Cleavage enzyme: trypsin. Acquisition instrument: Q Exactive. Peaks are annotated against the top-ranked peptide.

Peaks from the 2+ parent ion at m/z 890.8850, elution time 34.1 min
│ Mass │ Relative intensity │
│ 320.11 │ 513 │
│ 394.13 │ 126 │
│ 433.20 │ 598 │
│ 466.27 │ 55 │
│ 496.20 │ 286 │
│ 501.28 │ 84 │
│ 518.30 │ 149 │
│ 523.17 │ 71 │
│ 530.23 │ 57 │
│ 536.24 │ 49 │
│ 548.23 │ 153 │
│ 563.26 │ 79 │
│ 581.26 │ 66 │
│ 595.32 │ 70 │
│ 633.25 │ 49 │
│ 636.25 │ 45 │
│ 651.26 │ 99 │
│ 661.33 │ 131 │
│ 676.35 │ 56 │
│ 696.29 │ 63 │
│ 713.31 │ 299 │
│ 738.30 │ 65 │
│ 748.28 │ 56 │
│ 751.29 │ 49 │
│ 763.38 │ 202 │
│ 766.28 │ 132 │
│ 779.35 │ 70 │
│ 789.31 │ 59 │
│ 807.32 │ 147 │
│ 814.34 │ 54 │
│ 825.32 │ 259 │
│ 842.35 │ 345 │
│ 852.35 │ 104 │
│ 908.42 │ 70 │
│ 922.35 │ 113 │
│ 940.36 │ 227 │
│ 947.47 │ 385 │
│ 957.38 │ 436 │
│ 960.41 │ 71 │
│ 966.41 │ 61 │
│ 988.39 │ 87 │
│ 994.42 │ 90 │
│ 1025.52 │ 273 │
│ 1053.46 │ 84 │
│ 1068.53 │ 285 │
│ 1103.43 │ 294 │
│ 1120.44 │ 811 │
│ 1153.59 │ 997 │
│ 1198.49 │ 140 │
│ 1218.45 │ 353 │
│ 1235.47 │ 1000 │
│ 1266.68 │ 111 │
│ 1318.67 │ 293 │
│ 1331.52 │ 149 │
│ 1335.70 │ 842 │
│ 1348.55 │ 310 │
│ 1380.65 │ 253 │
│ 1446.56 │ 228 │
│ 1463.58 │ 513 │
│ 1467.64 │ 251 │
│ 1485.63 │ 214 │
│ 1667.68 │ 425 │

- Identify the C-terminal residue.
  The residue is asparagine (N).

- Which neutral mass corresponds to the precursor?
  The calculation (m/z − 1.00728) × 2 returns 1779.755 Da.

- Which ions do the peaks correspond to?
  713.31 -> y6, 842.35 -> y7, 957.38 -> y8, 1120.44 -> y9, 1235.47 -> y10, 1348.55 -> y11, 1463.58 -> y12, 1667.68 -> y14, 433.20 -> b4, 661.33 -> b6, 1485.63 -> b13, 696.29 -> y6-NH3, 825.32 -> y7-NH3, 940.36 -> y8-NH3, 1103.43 -> y9-NH3, 1218.45 -> y10-NH3, 1331.52 -> y11-NH3, 1446.56 -> y12-NH3, 1467.64 -> b13-H2O, 394.13 -> internal DYD, 536.24 -> internal YDEK

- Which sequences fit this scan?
  IGFDLDYDEKDSSYN
Probability: 99%

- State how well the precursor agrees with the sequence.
  Calculated m/z: 890.8810; error: +4.4 ppm.

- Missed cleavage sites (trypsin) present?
  Cleavage did not occur after K10; the total is 1.

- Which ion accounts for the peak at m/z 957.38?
  At m/z 957.38: y8, corresponding to the last 8 residues (DEKDSSYN), charge 1+.